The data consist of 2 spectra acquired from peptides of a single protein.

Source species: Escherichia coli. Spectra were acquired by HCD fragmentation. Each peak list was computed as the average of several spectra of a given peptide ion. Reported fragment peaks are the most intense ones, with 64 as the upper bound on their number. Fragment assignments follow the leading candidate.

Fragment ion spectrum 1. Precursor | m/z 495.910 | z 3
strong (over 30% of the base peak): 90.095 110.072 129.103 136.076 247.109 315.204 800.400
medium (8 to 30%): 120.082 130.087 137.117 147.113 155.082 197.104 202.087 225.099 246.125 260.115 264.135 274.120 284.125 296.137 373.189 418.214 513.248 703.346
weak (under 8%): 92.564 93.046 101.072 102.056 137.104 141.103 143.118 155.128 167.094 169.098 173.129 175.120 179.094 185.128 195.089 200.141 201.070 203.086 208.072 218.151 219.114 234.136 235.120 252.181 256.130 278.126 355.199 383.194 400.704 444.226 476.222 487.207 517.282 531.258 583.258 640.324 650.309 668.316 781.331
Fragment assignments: 110.072 immonium H; 136.076 immonium Y; 129.103 y1-H2O; 315.204 y3; 800.400 y8; 130.087 y1-NH3; 147.113 y1; 274.120 b2-H2O; 284.125 PGE internal; 418.214 y4; 225.099 SH internal; 703.346 y7; 296.137 ASH internal; 264.135 a2; 373.189 b3-H2O; 155.082 PG internal; 197.104 SH-CO internal; 476.222 b9-H2O++; 218.151 y2; 101.072 a1; 278.126 ASH-H2O internal; 444.226 b4-H2O; 141.103 PA-CO internal; 169.098 PA internal; 383.194 PGEV internal; 102.056 immonium E; 400.704 y8++; 235.120 HP internal; 583.258 PGEVCP internal; 531.258 b5-H2O; 517.282 y5; 668.316 b6-H2O; 203.086 VC internal; 201.070 CP internal; 200.141 y2-H2O
Rank 1: QYVASHPGEVCPAK, probability 99%

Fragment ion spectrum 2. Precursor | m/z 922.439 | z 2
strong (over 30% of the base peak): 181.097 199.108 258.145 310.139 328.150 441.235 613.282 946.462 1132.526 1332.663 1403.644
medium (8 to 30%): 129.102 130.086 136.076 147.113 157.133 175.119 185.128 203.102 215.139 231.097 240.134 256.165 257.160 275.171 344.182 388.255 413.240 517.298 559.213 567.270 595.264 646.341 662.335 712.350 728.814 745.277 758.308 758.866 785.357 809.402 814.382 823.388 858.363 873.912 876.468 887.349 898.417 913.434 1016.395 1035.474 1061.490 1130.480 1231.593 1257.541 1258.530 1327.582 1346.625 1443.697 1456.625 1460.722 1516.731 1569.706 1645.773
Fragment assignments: 328.150 b3; 310.139 b3-H2O; 1403.644 y12; 181.097 b2-H2O; 199.108 b2; 1132.526 y9; 946.462 y7; 613.282 b6; 258.145 y2-NH3; 441.235 b4; 147.113 y1; 129.102 y1-H2O; 809.402 y6; 1231.593 y10; 275.171 y2; 257.160 y2-H2O; 1061.490 y8; 231.097 TE internal; 1516.731 y13; 873.912 y15++; 388.255 y3; 728.814 b13++; 1569.706 b14; 823.388 y14++; 517.298 y4; 913.434 p-H2O++; 1456.625 b13; 646.341 y5; 413.240 a4; 758.866 y13++; 1346.625 y11; 130.086 y1-NH3; 898.417 b9; 1035.474 b10; 1327.582 b12; 203.102 TE-CO internal; 1645.773 y14; 136.076 immonium Y; 559.213 HYEE internal; 712.350 b7; 814.382 y14-H2O++; 785.357 b14++; 344.182 TEL internal
Rank 1: PTELGDVADHYEELQK, probability 99%

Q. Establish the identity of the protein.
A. Alkyl hydroperoxide reductase C (ahpC, P0AE08).

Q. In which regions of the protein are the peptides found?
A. PTELGDVADHYEELQK (48-63), QYVASHPGEVCPAK (156-169).

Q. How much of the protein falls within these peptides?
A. 30 out of 187 residues (16%).